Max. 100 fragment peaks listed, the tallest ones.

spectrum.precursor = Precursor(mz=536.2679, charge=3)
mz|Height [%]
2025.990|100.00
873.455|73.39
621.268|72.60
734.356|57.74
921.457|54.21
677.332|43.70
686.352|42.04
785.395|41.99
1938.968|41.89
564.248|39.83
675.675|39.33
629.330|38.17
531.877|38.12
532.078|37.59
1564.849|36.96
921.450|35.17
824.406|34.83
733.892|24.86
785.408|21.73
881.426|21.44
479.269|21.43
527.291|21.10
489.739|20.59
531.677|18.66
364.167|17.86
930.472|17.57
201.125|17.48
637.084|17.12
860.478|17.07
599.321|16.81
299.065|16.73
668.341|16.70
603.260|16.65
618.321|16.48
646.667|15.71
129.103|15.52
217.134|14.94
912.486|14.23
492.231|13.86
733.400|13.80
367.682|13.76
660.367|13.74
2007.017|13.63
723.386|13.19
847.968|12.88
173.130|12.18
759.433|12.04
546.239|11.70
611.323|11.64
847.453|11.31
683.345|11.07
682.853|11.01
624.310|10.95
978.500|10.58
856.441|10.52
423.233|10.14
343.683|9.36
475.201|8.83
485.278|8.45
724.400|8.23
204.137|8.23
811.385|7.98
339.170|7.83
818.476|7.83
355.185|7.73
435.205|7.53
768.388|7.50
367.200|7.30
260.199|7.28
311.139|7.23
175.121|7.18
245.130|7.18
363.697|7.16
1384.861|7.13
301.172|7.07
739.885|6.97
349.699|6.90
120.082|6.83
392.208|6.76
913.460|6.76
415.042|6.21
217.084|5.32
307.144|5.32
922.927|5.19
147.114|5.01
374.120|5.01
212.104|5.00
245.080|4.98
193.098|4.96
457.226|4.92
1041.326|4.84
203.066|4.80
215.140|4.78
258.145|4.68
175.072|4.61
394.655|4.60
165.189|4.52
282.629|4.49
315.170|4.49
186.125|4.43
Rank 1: GKLE[Carbamidomethyl]NSPFIEQC[Carbamidomethyl]K
Probability: 0.60
Could also be: GK[Carbamidomethyl]LENSPFIEQC[Carbamidomethyl]K (0.10)
Positional isomers that this scan does not fully resolve.
Fragment ions (best match): 120.08 -> F immonium | 129.10 -> y1-H2O | 147.11 -> y1 | 186.13 -> b2 | 282.63 -> y4 2+ | 307.14 -> y2 | 339.17 -> y5 2+ | 343.68 -> b6 2+ | 392.21 -> b7 2+ | 435.21 -> y3 | 457.23 -> b8-NH3 2+ | 485.28 -> b4 | 546.24 -> y4-H2O | 564.25 -> y4 | 599.32 -> b5 | 668.34 -> b6-H2O | 677.33 -> y5 | 686.35 -> b6 | 824.41 -> y6 | 913.46 -> b8-NH3 | 921.45 -> y7 | 930.47 -> b8

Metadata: The sample derives from Diplonema papillatum. Recorded for this sample: strain: ATCC 50162; material: cells; medium: ocean salt medium with 1% horse serum and 0.04% yeast extract; time: late exponential phase. Proteins were subjected to digestion with trypsin. These spectra were measured on LTQ Orbitrap Elite. Processing: isotope clusters collapsed and converted to charge 1; other peaks left as measured.